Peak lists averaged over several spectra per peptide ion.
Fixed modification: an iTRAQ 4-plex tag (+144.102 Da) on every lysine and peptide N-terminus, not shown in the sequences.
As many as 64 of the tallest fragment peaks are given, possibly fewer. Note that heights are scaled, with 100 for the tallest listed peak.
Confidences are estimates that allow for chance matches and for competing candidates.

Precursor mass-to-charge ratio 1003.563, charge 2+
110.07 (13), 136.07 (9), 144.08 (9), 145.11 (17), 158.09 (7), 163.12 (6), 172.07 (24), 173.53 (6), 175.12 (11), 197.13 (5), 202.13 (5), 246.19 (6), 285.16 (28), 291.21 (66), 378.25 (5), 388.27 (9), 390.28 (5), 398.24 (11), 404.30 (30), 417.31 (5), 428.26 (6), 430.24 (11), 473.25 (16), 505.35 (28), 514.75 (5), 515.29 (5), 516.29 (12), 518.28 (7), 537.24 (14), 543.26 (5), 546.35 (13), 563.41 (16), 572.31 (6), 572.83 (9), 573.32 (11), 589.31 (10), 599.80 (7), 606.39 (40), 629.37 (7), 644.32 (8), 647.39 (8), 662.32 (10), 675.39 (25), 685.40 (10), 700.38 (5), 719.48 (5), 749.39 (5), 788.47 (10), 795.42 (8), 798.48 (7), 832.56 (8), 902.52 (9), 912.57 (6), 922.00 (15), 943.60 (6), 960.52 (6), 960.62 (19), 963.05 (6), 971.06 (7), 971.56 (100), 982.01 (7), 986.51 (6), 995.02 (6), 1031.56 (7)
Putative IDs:
#1 KEEINEIILVGGM[Oxidation]TR: firm
Modifications: oxidation on M13
Molecular formula: C81[13C]6H152N22[15N]2O27S
Share of listed intensity explained: 37%
Cleavages seen: 10 of 14
Order not fixed by the main ion series: L9-V10, G11-T14
Identified fragments: 175.12 (y1); 537.24 (y5); 749.39 (y7); 795.42 (y14++); 417.31 (b1); 546.35 (b2); 675.39 (b3); 788.47 (b4); 902.52 (b5); 1031.56 (b6); 572.83 (b7++); 629.37 (b8++); 158.09 (y1-NH3); 473.25 (y5-CH4SO); 572.31 (y6-CH4SO); 685.40 (y7-CH4SO); 798.48 (y8-CH4SO); 647.39 (a3); 971.56 (precursor-CH4SO++); 145.11 (intact tag); 573.32 (b7++ isotope)

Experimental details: The sample derives from Plasmodium falciparum. The fragmentation method was HCD.